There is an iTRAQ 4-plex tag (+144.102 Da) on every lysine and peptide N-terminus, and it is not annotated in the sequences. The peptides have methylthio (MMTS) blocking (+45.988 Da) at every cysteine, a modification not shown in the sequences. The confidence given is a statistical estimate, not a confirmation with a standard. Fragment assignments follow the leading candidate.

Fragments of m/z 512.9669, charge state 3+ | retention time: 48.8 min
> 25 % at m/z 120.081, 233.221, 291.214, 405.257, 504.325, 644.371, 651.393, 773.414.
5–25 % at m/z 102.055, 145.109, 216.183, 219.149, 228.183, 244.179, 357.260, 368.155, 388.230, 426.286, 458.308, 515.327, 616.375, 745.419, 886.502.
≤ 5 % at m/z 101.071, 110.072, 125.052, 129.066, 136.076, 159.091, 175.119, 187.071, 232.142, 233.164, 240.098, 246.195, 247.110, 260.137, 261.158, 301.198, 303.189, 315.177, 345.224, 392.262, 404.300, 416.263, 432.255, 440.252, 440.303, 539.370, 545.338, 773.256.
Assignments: 291.21 [y1 +K], 405.26 [y2 +N], 504.33 [y3 +V], 651.39 [y4 +F], 244.18 [b1 +V], 357.26 [b2 +L], 458.31 [b3 +T], 515.33 [b4 +G], 644.37 [b5 +E], 773.41 [b6 +E], 886.50 [b7 +L], 388.23 [y2-NH3], 216.18 [a1], 616.38 [a5], 745.42 [a6], 187.07 [internal-GE], 233.16 [internal-LF-CO], 261.16 [internal-LF], 102.06 [immonium E], 120.08 [immonium F], 145.11 [whole tag]
Interpretation: VLTGEELFVNK (very high, 99%)
PTMs: only the fixed ones
Calculated monoisotopic mass: 1535.8803 Da
Intensity explained: 75%
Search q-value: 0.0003
Residues the ladder does not order: none

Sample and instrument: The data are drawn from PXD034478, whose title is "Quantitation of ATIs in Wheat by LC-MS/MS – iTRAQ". Species listed for the study: Triticum aestivum and Triticum turgidum subsp. durum. Recorded for this sample: material: wholemeal flour (grain); extract: total extractable protein (50% 1-propanol, Tris-HCl, DTT), tryptic peptides; itraq mix: control cultivar (114, 116) and ATI-silenced line (115, 117). Digestion of the proteins employed trypsin. Spectra were acquired on Q Exactive HF.